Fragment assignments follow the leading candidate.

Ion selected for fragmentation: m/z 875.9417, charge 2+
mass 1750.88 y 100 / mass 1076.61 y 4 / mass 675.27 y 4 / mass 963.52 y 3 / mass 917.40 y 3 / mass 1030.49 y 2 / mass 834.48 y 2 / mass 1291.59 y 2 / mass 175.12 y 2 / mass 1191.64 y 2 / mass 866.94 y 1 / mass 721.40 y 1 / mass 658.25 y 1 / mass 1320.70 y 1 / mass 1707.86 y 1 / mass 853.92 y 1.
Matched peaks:
y1 +R: 175.12
y6: 721.40
y7 +L: 834.48
y8 +E: 963.52
y9 +I: 1076.61
y10 +D: 1191.64
b5: 675.27
b7 +IE: 917.40
b8 +L: 1030.49
b10 +FN: 1291.59
b5-NH3: 658.25
precursor-H2O^2: 866.94
precursor: 1750.88
Best hit: (pyro)-QYREDIELFNLTAR
Assignment confidence: 99%
Also possible: none
PTMs: cyclisation to pyroglutamate on the N-terminus | Chemical formula: C78H119N21O25 | Monoisotopic mass: 1749.8686 Da | Precursor mass error: +0.1 ppm | Share of listed intensity explained: 97% | Backbone bonds with an ion: 7 of 13 | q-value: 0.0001 | Residues whose order the peaks leave open: Q1-E4, F9-N10, L11-A13

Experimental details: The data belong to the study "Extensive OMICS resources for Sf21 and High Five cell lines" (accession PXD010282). Species in the dataset: Spodoptera frugiperda and Trichoplusia ni. Conditions of this sample: strain: High Five; material: cells; extract: tryptic peptides, high pH reversed-phase prefractionated; method: MaxQuant Andromeda peak list, HCD FTMS. Cleaved with trypsin. Fragment m/z values are singly charged equivalents where a charge could be assigned, and as recorded otherwise.